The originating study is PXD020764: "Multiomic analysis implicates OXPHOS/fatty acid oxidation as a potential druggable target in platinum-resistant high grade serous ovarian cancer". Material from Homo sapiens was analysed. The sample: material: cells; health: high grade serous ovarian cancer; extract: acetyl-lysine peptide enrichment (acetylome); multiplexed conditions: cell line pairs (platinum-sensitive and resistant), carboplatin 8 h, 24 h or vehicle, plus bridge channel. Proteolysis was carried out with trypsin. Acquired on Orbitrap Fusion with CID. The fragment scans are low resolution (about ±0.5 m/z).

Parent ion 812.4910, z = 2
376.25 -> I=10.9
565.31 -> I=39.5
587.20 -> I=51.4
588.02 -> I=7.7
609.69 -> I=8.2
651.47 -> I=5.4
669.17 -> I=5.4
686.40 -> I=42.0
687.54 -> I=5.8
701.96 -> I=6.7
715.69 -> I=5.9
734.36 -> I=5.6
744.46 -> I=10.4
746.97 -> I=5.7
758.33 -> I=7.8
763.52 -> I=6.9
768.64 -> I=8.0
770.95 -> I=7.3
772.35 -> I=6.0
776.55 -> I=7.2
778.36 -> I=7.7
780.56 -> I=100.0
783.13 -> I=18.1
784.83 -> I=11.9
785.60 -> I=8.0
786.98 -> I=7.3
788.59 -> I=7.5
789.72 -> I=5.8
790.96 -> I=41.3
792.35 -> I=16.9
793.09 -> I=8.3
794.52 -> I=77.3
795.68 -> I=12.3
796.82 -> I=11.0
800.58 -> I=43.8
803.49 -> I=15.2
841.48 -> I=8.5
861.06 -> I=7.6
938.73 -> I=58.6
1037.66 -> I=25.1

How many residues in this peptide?
10 residues.

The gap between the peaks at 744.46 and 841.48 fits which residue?
The gap comes to 97.02. The residue that fits is proline (P), residue mass 97.05.

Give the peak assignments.
y1 376.25
y4 744.46
y5 841.48
y6 938.73
y7 1037.66
b3 587.20
b4 686.40
precursor-H2O 2+ 803.49
b3 isotope 588.02
b4 isotope 687.54

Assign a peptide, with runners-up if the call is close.
(+229.16)-IEDVPPPTK(+42.01)K(+229.16)
ID confidence: 99%

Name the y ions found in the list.
y1, y4, y5, y6 and y7.

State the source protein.
PAX-interacting protein 1 (PAXIP1, Q6ZW49), residues 851 to 860.

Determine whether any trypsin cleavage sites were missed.
Count: 0.